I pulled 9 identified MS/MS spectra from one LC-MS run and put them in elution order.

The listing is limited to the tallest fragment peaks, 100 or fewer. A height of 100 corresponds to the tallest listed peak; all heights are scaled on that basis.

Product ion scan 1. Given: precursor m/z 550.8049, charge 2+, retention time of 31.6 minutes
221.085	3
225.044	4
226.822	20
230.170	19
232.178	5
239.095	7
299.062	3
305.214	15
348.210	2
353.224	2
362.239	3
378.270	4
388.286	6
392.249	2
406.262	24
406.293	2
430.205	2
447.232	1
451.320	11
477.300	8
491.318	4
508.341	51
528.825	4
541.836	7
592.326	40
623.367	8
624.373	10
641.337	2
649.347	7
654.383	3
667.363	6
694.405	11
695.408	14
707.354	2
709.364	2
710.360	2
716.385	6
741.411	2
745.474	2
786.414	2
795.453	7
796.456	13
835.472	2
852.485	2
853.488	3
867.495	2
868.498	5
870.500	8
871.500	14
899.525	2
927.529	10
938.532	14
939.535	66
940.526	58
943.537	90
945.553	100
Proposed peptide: (+304.21)-SVYSGQR
Confidence in the match: very likely, 90%
Mods: a TMTpro tag on the N-terminus; Neutral mass: 1099.595 Da; Residues whose order the peaks leave open: G5-R7
Peak labels: [(447.232, "y4"), (709.364, "y6"), (392.249, "b1"), (491.318, "b2"), (654.383, "b3"), (741.411, "b4"), (430.205, "y4-NH3"), (305.214, "whole tag")]

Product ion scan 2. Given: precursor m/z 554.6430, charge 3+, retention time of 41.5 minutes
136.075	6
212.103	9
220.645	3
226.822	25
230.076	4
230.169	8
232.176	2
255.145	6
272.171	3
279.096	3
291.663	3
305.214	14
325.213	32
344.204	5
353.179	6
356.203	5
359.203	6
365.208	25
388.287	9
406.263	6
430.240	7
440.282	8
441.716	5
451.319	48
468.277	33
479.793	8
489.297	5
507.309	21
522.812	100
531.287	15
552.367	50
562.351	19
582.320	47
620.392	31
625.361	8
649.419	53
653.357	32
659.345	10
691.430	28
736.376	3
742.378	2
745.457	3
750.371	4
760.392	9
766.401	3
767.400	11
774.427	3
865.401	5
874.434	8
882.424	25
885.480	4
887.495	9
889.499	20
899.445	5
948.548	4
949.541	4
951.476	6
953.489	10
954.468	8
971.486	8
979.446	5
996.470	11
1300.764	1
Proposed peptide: (+304.21)-TTLAPNTQTASPR
Confidence in the match: near certain, 99%
Mods: a TMTpro tag on the N-terminus; Neutral mass: 1660.907 Da; Residues whose order the peaks leave open: P12-R13
Peak labels: [(272.171, "y2"), (359.203, "y3"), (430.240, "y4"), (531.287, "y5"), (659.345, "y6"), (760.392, "y7"), (874.434, "y8"), (971.486, "y9"), (406.263, "b1"), (507.309, "b2"), (620.392, "b3"), (691.430, "b4"), (255.145, "y2-NH3"), (742.378, "y7-H2O"), (954.468, "y9-NH3"), (489.297, "b2-H2O"), (305.214, "whole tag")]

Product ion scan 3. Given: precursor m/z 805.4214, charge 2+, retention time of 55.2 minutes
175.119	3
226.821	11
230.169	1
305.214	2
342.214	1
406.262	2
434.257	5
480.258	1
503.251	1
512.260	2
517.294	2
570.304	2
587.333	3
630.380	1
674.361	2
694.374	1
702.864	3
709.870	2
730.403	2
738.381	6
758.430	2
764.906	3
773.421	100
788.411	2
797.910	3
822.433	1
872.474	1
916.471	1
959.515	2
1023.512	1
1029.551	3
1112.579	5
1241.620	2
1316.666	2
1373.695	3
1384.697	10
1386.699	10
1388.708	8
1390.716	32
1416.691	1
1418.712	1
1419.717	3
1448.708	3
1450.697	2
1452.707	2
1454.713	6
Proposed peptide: (+304.21)-EM(+15.99)LQNSPMALR
Confidence in the match: very likely, 90%
Mods: a TMTpro tag on the N-terminus and oxidation on M2; Neutral mass: 1608.828 Da; Residues whose order the peaks leave open: P7-L10
Peak labels: [(175.119, "y1"), (587.333, "y5"), (674.361, "y6"), (788.411, "y7"), (916.471, "y8"), (1029.551, "y9"), (434.257, "b1"), (694.374, "b3"), (822.433, "b4"), (1023.512, "b6"), (342.214, "y3-NH3"), (570.304, "y5-NH3"), (517.294, "b2-CH4SO"), (630.380, "b3-CH4SO"), (872.474, "b5-CH4SO"), (959.515, "b6-CH4SO"), (1418.712, "b10-NH3"), (406.262, "a1"), (773.421, "prec-CH4SO^2+"), (305.214, "whole tag")]

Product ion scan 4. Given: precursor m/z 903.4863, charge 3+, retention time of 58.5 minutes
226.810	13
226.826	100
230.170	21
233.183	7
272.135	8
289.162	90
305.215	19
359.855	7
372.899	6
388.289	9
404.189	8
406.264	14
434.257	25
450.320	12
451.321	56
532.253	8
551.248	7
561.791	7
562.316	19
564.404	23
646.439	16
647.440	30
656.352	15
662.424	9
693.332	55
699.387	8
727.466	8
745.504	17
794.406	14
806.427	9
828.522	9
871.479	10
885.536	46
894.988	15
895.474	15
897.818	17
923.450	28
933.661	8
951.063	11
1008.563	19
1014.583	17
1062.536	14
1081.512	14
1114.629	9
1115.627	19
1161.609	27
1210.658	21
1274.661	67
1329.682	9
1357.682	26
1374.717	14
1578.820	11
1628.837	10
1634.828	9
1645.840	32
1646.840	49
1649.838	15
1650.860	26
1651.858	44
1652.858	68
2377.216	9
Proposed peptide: (+304.21)-TEK(+304.21)EWDK(+304.21)ADAAFDNR
Confidence in the match: near certain, 99%
Mods: a TMTpro tag on the N-terminus, a TMTpro tag on K3 and a TMTpro tag on K7; Neutral mass: 2707.437 Da; Residues whose order the peaks leave open: E2-D6, K7-A8, N14-R15
Peak labels: [(289.162, "y2"), (404.189, "y3"), (551.248, "y4"), (693.332, "y6"), (656.352, "y9^2+"), (406.264, "b1"), (699.387, "b6^2+"), (951.063, "b8^2+"), (1008.563, "b9^2+"), (1210.658, "b13^2+"), (272.135, "y2-NH3"), (897.818, "prec-NH3^3+"), (305.215, "whole tag")]

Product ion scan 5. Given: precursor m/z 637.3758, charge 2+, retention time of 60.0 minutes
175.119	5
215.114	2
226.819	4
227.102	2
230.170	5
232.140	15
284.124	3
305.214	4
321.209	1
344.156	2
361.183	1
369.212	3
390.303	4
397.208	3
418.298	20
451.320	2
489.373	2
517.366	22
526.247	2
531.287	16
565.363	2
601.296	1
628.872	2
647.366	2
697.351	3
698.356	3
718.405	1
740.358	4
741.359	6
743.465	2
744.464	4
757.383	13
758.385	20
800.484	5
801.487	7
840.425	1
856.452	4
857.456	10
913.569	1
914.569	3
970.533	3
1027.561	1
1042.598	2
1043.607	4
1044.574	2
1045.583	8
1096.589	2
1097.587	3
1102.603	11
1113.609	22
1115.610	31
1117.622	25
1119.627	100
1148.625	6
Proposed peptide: (+304.21)-LVPEGIEGR
Confidence in the match: near certain, 99%
Mods: a TMTpro tag on the N-terminus; Neutral mass: 1272.737 Da; Residues whose order the peaks leave open: P3-E4
Peak labels: [(175.119, "y1"), (232.140, "y2"), (361.183, "y3"), (531.287, "y5"), (757.383, "y7"), (856.452, "y8"), (418.298, "b1"), (517.366, "b2"), (743.465, "b4"), (800.484, "b5"), (913.569, "b6"), (215.114, "y2-NH3"), (344.156, "y3-NH3"), (740.358, "y7-NH3"), (390.303, "a1"), (489.373, "a2"), (284.124, "internal PEG"), (397.208, "internal PEGI"), (526.247, "internal PEGIE"), (305.214, "whole tag")]

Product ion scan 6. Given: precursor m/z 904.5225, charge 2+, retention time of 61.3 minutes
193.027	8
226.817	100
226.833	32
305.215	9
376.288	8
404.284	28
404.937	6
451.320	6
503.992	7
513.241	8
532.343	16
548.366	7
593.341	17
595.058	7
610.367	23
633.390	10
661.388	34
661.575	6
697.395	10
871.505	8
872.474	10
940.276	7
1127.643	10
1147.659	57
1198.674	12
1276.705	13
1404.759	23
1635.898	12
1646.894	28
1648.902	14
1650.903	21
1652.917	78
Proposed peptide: (+304.21)-VQEPLAANAPPQLR
Confidence in the match: very likely, 90%
Mods: a TMTpro tag on the N-terminus; Neutral mass: 1807.030 Da; Residues whose order the peaks leave open: P4-N8, P10-R14
Peak labels: [(610.367, "y5"), (1147.659, "y11"), (1276.705, "y12"), (1404.759, "y13"), (404.284, "b1"), (532.343, "b2"), (661.388, "b3"), (1127.643, "b8"), (1198.674, "b9"), (593.341, "y5-NH3"), (376.288, "a1"), (633.390, "a3"), (305.215, "whole tag")]

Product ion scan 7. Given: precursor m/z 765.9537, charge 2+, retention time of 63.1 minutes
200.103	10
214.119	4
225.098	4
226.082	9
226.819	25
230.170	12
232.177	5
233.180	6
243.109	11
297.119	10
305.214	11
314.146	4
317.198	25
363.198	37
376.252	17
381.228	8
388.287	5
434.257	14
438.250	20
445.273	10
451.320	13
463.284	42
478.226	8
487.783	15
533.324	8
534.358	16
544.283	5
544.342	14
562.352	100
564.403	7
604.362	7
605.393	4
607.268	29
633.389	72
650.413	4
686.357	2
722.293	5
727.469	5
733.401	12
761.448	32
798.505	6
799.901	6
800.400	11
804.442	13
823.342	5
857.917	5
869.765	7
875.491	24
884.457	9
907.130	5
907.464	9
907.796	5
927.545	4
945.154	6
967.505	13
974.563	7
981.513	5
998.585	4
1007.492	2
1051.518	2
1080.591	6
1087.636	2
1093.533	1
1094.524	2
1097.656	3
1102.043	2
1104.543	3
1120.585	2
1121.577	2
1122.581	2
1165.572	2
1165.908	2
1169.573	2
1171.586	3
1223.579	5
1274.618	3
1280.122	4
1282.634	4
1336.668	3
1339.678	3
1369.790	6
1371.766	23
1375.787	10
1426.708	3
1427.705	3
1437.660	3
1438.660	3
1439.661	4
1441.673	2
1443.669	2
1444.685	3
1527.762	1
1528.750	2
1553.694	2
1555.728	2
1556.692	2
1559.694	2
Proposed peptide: (+304.21)-EVAEAYLK(+304.21)
Confidence in the match: very likely, 90%
Mods: a TMTpro tag on the N-terminus and a TMTpro tag on K8; Neutral mass: 1529.893 Da; Residues whose order the peaks leave open: none
Peak labels: [(451.320, "y1"), (564.403, "y2"), (727.469, "y3"), (798.505, "y4"), (927.545, "y5"), (998.585, "y6"), (1097.656, "y7"), (434.257, "b1"), (533.324, "b2"), (604.362, "b3"), (733.401, "b4"), (804.442, "b5"), (967.505, "b6"), (1080.591, "b7"), (305.214, "whole tag")]

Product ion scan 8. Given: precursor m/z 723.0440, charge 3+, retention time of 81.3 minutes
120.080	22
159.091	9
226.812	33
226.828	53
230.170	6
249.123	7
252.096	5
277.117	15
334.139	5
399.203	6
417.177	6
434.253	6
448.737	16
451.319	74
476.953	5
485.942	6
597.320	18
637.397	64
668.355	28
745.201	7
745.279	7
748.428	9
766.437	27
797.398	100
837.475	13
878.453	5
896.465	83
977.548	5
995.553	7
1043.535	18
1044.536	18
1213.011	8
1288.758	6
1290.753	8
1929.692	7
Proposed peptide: (+304.21)-EYAEVFEGTAEWK(+304.21)
Confidence in the match: near certain, 99%
Mods: a TMTpro tag on the N-terminus and a TMTpro tag on K13; Neutral mass: 2166.110 Da; Residues whose order the peaks leave open: G8-T9
Peak labels: [(451.319, "y1"), (637.397, "y2"), (766.437, "y3"), (837.475, "y4"), (995.553, "y6"), (434.253, "b1"), (597.320, "b2"), (668.355, "b3"), (797.398, "b4"), (896.465, "b5"), (1043.535, "b6"), (748.428, "y3-H2O"), (878.453, "b5-H2O"), (249.123, "internal FE-CO"), (277.117, "internal FE"), (334.139, "internal FEG"), (120.080, "immonium F"), (159.091, "immonium W"), (1044.536, "b6 M+1")]

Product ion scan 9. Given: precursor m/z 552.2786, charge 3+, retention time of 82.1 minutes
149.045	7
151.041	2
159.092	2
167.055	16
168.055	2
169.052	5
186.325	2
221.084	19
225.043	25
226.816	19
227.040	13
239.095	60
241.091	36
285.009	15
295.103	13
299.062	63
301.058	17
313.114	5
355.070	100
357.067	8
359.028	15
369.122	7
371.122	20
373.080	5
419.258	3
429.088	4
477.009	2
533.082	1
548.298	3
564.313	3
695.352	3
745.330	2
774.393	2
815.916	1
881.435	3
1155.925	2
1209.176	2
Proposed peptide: (+304.21)-NEPEWMLEFR
Confidence in the match: very likely, 90%
Mods: a TMTpro tag on the N-terminus; Neutral mass: 1653.814 Da; Residues whose order the peaks leave open: P3-E4, L7-R10
Peak labels: [(564.313, "y4"), (695.352, "y5"), (881.435, "y6"), (419.258, "b1"), (548.298, "b2"), (774.393, "b4"), (159.092, "immonium W")]

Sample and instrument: Peptides were generated by digestion with trypsin. Acquisition was done on Orbitrap Fusion Lumos.